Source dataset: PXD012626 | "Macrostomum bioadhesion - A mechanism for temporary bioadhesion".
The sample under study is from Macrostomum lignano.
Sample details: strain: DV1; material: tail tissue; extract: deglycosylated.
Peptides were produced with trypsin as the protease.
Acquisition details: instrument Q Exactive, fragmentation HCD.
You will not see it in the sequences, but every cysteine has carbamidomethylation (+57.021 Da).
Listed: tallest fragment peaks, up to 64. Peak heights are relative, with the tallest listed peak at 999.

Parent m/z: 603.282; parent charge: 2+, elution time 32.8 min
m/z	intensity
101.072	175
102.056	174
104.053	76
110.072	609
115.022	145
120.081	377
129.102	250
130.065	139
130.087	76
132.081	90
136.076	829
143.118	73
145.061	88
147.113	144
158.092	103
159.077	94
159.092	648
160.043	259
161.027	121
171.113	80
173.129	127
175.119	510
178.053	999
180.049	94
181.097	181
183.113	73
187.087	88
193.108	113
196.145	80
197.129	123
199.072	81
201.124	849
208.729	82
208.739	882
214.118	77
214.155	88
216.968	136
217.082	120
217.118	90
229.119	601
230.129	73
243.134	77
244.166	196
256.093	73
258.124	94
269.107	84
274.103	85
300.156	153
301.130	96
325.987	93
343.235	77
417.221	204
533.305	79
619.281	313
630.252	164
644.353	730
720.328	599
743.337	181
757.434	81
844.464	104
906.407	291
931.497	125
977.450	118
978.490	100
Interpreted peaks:
imm. Q	101.072
y1-NH3	158.092
imm. W	159.092
y1	175.119
a2	201.124
b2	229.119
b3	300.156
y3	417.221
y5	619.281
y6	720.328
y7	906.407
y8	977.450
Possible peptides:
1. DLAWTSDNQR	secure, 99%
Formula: C50H76N16O19; Share of listed intensity explained: 32%; Bonds covered: 6 of 9; Neutral mass: 1204.549 Da; Stretches of unproven order: D1-L2, S6-D7, N8-Q9